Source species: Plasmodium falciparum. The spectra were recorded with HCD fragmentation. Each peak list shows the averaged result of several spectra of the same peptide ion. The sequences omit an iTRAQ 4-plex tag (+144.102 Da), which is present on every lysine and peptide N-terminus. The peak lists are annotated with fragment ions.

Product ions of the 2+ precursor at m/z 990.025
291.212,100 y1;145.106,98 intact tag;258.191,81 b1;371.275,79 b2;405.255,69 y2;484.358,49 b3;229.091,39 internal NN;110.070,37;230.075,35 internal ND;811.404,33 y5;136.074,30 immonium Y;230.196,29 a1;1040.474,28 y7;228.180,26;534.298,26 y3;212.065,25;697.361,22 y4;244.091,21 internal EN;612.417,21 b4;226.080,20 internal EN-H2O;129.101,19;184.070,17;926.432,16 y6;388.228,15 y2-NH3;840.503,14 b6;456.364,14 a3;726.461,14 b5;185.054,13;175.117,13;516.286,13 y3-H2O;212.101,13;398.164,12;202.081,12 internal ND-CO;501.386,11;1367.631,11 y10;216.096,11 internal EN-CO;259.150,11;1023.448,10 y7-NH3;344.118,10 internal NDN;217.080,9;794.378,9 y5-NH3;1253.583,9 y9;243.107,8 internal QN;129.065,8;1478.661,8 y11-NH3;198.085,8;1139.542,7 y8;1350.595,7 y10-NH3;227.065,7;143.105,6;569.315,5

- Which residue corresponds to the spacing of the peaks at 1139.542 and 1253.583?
  Gap of 114.041 observed, consistent with residue mass 114.043 for asparagine (N).

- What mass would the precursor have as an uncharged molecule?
  Mass (neutral) 1978.035 Da, computed as (m/z − 1.00728) × 2.

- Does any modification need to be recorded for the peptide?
  The answer is no.

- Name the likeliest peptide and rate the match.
  IILQNNVNDNYENK (confident)

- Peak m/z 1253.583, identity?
  The peak at m/z 1253.583 is assigned to y9, which represents the last 9 residues (NVNDNYENK), charge 1+.